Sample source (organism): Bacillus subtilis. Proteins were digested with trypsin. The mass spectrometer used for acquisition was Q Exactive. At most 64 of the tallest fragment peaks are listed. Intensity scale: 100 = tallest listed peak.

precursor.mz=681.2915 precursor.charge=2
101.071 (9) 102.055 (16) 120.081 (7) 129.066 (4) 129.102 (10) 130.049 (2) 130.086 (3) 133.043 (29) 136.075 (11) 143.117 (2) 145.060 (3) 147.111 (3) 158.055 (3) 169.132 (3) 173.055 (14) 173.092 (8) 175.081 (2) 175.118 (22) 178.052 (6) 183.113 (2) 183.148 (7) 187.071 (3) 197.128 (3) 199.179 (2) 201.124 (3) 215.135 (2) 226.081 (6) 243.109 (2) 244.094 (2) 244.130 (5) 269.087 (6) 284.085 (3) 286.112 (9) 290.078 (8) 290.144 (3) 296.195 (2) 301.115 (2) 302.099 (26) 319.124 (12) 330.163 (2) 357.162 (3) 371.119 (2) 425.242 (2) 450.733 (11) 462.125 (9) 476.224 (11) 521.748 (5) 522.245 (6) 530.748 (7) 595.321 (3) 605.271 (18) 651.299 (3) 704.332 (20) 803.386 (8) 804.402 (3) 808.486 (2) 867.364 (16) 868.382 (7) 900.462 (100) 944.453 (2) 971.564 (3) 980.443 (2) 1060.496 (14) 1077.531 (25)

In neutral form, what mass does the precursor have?
By the relation M = (m/z − 1.00728) × 2, M is 1360.568 Da.

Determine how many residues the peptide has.
The peptide is 11 residues long.

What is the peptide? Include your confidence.
DGEC[+57.0215]PVVEWDR
Estimated probability: 99%
Close rivals: none close

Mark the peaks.
102.055 (immonium E) | 133.043 (immonium C(cam)) | 145.060 (a2) | 169.132 (internal PV-CO) | 173.055 (b2) | 175.118 (y1) | 187.071 (internal GE) | 197.128 (internal PV) | 284.085 (b3-H2O) | 290.078 (internal EC[+57.0215]) | 290.144 (y2) | 296.195 (internal PVV) | 302.099 (b3) | 357.162 (internal C[+57.0215]PV) | 425.242 (internal PVVE) | 450.733 (y7++) | 462.125 (b4) | 476.224 (y3) | 521.748 (y8-H2O++) | 522.245 (y8-H2O++ M+1) | 530.748 (y8++) | 605.271 (y4) | 704.332 (y5) | 900.462 (y7) | 1060.496 (y8)

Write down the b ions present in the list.
b2, b3 and b4.